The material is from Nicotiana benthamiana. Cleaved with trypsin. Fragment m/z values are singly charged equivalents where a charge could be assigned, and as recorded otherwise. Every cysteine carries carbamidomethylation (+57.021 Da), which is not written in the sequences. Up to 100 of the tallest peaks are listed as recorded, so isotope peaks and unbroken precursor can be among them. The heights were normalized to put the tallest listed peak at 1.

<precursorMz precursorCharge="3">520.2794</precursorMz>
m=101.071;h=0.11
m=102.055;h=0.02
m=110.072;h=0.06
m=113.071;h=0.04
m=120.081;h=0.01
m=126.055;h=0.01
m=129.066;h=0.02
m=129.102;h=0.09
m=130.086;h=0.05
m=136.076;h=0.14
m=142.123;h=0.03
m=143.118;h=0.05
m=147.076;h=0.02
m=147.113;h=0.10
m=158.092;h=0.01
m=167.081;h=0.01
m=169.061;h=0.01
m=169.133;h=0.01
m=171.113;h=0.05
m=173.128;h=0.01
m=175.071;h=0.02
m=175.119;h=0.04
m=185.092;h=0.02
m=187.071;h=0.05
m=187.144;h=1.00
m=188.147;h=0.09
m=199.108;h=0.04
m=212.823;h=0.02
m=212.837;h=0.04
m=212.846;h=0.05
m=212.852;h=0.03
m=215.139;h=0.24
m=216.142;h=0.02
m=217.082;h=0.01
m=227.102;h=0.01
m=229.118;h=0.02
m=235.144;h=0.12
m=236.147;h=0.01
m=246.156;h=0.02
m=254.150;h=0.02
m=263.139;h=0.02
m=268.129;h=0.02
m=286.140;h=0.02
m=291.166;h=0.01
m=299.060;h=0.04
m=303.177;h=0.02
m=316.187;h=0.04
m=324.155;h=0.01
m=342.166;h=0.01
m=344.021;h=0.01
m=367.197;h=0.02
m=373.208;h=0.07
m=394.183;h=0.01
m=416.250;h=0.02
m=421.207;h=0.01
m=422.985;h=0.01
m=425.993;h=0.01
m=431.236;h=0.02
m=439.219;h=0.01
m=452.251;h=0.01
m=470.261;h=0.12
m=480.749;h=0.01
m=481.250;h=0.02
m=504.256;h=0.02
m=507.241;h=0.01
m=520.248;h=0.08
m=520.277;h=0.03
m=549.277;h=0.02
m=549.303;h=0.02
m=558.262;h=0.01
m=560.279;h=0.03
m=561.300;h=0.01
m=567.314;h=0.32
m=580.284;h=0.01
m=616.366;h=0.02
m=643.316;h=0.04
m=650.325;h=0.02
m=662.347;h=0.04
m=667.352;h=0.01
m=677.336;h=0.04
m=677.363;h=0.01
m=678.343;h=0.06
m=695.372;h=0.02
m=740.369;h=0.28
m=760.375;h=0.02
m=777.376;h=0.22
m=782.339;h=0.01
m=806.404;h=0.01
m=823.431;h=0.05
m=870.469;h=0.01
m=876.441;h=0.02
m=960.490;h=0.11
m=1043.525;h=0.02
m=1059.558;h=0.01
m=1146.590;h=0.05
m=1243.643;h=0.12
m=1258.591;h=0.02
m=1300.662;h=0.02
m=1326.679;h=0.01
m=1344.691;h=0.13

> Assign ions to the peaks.
187.144 is a2, 567.314 is y5, 215.139 is b2, 1344.691 is y12, 1243.643 is y11, 470.261 is y4, 101.071 is immonium Q, 960.490 is y8, 147.113 is y1, 129.102 is y1-H2O, 188.147 is a2 13C, 373.208 is y3, 110.072 is immonium H, 678.343 is y6-NH3, 130.086 is y1-NH3, 1146.590 is y10, 823.431 is y7, 171.113 is int TP-CO, 199.108 is int TP, 316.187 is b3, 677.336 is int PSVHQQ, 520.277 is precursor^3, 268.129 is int TPS-H2O, 216.142 is b2 13C, 549.277 is int PSVHQ, 695.372 is y6, 185.092 is int PS, 286.140 is int TPS, 102.055 is immonium E, 481.250 is y8^2 13C, 549.303 is y5-H2O, 480.749 is y8^2, 1326.679 is y12-H2O, 806.404 is y7-NH3, 227.102 is int PE, 421.207 is int PPPE, 1059.558 is y9, 394.183 is int HQQ, 324.155 is int PPE, 167.081 is int PS-H2O, 452.251 is y4-H2O, 677.363 is y6-H2O

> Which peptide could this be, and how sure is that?
  TITPSVHQQPPPEK (99%)

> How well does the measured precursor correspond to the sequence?
The calculated m/z comes out at 520.2790, for an error of +0.8 ppm.